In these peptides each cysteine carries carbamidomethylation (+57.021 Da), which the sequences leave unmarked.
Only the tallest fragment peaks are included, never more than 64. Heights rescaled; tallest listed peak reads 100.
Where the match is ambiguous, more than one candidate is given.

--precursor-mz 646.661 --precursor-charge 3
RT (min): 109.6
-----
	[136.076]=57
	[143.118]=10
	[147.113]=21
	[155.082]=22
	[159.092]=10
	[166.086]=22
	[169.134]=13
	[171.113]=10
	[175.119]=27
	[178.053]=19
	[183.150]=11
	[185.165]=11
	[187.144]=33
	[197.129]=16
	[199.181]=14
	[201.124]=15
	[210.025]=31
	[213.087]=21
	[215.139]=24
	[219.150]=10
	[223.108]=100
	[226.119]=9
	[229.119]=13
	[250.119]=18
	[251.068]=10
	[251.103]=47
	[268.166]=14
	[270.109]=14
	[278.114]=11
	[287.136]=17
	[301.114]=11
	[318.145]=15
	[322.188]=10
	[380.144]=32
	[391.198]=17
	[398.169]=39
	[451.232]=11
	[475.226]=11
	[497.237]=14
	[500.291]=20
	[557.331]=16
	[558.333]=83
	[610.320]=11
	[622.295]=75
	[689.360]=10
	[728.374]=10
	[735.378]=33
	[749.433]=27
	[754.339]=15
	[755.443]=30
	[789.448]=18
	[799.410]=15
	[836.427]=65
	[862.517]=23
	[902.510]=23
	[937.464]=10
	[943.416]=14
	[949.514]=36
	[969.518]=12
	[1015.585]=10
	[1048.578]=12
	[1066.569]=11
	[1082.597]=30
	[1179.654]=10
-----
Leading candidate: SYELPDGQVITIGNERF
Est. probability: 99%
PTMs: none
Calculated monoisotopic mass: 1936.9531 Da
Share of listed intensity explained: 42%
Cleavages seen: 10 of 16
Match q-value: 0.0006
Order not fixed by the main ion series: S1-Y2, L4-Q8, G13-N14
Fragment ions:
-----
	[136.076]=57 = immonium Y
	[143.118]=10 = unknown
	[147.113]=21 = unknown
	[155.082]=22 = unknown
	[159.092]=10 = unknown
	[166.086]=22 = y1
	[169.134]=13 = unknown
	[171.113]=10 = unknown
	[175.119]=27 = unknown
	[178.053]=19 = unknown
	[183.150]=11 = unknown
	[185.165]=11 = unknown
	[187.144]=33 = unknown
	[197.129]=16 = unknown
	[199.181]=14 = unknown
	[201.124]=15 = unknown
	[210.025]=31 = unknown
	[213.087]=21 = unknown
	[215.139]=24 = unknown
	[219.150]=10 = unknown
	[223.108]=100 = a2
	[226.119]=9 = y3 2+
	[229.119]=13 = unknown
	[250.119]=18 = unknown
	[251.068]=10 = unknown
	[251.103]=47 = b2
	[268.166]=14 = unknown
	[270.109]=14 = int PDG
	[278.114]=11 = unknown
	[287.136]=17 = unknown
	[301.114]=11 = int DGQ
	[318.145]=15 = unknown
	[322.188]=10 = y2
	[380.144]=32 = b3
	[391.198]=17 = unknown
	[398.169]=39 = int PDGQ
	[451.232]=11 = y3
	[475.226]=11 = unknown
	[497.237]=14 = int PDGQV
	[500.291]=20 = unknown
	[557.331]=16 = unknown
	[558.333]=83 = unknown
	[610.320]=11 = int PDGQVI
	[622.295]=75 = y5
	[689.360]=10 = unknown
	[728.374]=10 = unknown
	[735.378]=33 = y6
	[749.433]=27 = unknown
	[754.339]=15 = unknown
	[755.443]=30 = unknown
	[789.448]=18 = unknown
	[799.410]=15 = unknown
	[836.427]=65 = y7
	[862.517]=23 = unknown
	[902.510]=23 = unknown
	[937.464]=10 = unknown
	[943.416]=14 = unknown
	[949.514]=36 = y8
	[969.518]=12 = unknown
	[1015.585]=10 = unknown
	[1048.578]=12 = y9
	[1066.569]=11 = unknown
	[1082.597]=30 = unknown
	[1179.654]=10 = unknown
-----

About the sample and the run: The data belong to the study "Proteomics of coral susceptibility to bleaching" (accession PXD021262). Conditions of this sample: organism: Montipora capitata; material: coral tissue and skeletal matrix. Enzyme: trypsin. The measurements used Q Exactive as the mass spectrometer and HCD for fragmentation.